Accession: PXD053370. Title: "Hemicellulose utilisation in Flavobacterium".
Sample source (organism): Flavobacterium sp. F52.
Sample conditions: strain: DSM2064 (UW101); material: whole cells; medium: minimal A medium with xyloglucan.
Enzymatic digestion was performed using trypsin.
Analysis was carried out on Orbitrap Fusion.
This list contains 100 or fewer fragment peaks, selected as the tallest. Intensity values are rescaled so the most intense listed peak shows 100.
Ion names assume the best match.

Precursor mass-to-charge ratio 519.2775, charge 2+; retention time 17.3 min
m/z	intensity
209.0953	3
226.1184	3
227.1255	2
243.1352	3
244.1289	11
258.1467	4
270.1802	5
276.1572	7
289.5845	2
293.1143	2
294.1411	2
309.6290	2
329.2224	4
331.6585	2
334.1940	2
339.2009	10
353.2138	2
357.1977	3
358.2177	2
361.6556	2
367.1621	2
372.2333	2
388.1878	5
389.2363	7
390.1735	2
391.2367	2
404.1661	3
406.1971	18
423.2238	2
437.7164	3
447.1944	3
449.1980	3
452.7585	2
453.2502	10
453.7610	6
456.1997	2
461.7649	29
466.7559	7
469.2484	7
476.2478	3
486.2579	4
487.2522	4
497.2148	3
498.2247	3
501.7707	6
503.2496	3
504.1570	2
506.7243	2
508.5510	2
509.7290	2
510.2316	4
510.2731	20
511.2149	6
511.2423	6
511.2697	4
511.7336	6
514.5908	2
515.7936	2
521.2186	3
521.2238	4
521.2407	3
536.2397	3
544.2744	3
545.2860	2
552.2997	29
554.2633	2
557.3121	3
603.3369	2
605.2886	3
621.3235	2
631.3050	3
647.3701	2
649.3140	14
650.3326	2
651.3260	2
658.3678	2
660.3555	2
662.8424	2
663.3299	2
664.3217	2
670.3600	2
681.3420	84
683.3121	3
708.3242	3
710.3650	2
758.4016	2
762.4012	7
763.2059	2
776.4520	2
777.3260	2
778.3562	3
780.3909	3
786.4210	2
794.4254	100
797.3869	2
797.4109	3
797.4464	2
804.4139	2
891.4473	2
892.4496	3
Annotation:
226.1184 → b2-H2O
243.1352 → internal IE
244.1289 → b2
258.1467 → y2-H2O
276.1572 → y2
293.1143 → internal EY
329.2224 → a3
339.2009 → b3-H2O
388.1878 → internal IEY-H2O
389.2363 → y3
406.1971 → internal IEY
437.7164 → b7-NH3++
452.7585 → y7-H2O++
453.2502 → y7-NH3++
461.7649 → y7++
486.2579 → b4
510.2731 → parent-H2O++
552.2997 → y4
621.3235 → a5
631.3050 → b5-H2O
649.3140 → b5
663.3299 → y5-H2O
664.3217 → y5-NH3
681.3420 → y5
762.4012 → b6
794.4254 → y6
891.4473 → b7
Possible peptides:
* DKIEYLEK (confidence 99%)
PTMs: none
Mass error: -3.5 ppm
Share of listed intensity explained: 65%
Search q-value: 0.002
Protein match: XRE family transcriptional regulator (NU08_2564, A0A444VYC3)